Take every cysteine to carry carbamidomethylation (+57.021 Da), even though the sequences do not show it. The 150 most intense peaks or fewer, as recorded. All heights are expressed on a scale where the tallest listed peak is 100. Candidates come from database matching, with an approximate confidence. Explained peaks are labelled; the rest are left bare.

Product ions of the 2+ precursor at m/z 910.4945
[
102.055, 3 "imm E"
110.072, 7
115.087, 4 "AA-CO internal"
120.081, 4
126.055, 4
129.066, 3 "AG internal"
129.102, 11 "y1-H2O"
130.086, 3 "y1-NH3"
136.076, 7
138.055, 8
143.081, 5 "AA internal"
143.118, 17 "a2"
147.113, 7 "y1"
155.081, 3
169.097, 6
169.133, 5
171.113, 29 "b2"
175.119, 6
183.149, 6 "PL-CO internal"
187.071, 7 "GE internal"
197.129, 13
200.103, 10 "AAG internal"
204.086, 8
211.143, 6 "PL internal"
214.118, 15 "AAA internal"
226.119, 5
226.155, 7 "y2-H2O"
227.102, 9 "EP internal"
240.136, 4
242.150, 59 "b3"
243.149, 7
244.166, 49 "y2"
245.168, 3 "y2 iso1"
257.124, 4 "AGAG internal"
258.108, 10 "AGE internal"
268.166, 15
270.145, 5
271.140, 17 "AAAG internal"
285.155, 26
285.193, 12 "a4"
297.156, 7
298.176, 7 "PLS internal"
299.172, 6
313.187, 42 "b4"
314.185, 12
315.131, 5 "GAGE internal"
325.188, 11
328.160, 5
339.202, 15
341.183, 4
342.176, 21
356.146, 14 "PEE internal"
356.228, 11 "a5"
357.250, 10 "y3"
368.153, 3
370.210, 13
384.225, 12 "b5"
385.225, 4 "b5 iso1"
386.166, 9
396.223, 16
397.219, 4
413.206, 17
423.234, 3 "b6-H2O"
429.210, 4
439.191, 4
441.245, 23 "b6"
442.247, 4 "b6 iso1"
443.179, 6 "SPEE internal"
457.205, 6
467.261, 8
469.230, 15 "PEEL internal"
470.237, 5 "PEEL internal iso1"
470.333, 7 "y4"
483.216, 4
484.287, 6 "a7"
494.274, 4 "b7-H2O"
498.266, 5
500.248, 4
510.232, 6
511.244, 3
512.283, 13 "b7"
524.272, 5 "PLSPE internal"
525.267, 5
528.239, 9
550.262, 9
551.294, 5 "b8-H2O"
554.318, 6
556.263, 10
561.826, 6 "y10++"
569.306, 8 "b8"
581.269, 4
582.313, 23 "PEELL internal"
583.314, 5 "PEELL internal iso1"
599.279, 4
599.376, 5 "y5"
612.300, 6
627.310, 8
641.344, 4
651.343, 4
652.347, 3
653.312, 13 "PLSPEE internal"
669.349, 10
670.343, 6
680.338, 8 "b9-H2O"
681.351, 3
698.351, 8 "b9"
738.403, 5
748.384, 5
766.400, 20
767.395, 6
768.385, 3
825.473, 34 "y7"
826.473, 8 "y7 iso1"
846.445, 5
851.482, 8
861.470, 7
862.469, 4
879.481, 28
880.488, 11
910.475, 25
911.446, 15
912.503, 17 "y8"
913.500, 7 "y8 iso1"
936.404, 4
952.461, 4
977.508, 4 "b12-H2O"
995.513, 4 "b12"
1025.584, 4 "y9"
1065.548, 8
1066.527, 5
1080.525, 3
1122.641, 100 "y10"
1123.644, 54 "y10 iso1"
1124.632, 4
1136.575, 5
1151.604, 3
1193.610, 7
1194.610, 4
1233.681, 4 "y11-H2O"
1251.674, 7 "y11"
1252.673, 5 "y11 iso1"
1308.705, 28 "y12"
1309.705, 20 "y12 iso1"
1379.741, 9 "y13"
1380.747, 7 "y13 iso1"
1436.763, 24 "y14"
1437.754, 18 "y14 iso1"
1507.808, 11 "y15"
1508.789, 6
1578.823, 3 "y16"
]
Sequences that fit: {"AVAAAGAGEPLSPEELLPK": "confident, 99%"}
Formula: C81H134N20O27 | Precursor mass error: +0.9 ppm | Explained intensity: 61% | Neutral mass: 1818.974 Da

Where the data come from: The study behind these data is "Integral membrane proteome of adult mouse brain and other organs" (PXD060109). The specimen is from Mus musculus. Enzymatic digestion was performed using trypsin.